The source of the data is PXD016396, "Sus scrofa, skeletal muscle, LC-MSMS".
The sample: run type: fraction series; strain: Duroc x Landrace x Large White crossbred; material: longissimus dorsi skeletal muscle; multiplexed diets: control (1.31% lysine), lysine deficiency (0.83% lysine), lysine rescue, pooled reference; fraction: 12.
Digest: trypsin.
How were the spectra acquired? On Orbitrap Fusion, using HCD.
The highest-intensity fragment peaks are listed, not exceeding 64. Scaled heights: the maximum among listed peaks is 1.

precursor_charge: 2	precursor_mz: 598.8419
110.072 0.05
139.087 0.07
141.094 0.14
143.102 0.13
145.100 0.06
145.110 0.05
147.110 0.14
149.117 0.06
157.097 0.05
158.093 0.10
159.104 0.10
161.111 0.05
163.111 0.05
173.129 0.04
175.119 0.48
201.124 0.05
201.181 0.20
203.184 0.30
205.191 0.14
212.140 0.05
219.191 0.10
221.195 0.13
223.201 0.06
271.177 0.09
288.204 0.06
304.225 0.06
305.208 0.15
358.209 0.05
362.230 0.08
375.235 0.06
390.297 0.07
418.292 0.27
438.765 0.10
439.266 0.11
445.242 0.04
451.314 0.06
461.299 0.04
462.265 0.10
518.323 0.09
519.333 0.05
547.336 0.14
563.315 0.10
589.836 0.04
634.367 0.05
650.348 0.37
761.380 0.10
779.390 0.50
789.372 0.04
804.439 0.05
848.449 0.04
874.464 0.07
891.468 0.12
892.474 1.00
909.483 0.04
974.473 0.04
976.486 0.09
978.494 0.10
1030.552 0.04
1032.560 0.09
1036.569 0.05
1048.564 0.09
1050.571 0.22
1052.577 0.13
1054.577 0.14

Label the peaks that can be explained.
| m/z | ion |
|---|---|
| 158.093 | y1-17 |
| 175.119 | y1 |
| 271.177 | y2-17 |
| 288.204 | y2 |
| 358.209 | y3-17 |
| 375.235 | y3 |
| 390.297 | a1 |
| 418.292 | b1 |
| 445.242 | y4-17 |
| 462.265 | y4 |
| 547.336 | b2 |
| 563.315 | y5 |
| 589.836 | precursor-18^2 |
| 634.367 | b3 |
| 650.348 | y6 |
| 761.380 | y7-18 |
| 779.390 | y7 |
| 804.439 | b5-18 |
| 891.468 | b6-18 |
| 909.483 | b6 |

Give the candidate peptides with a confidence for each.
(itraq8)-IESTSSLR
Probability correct: 0.99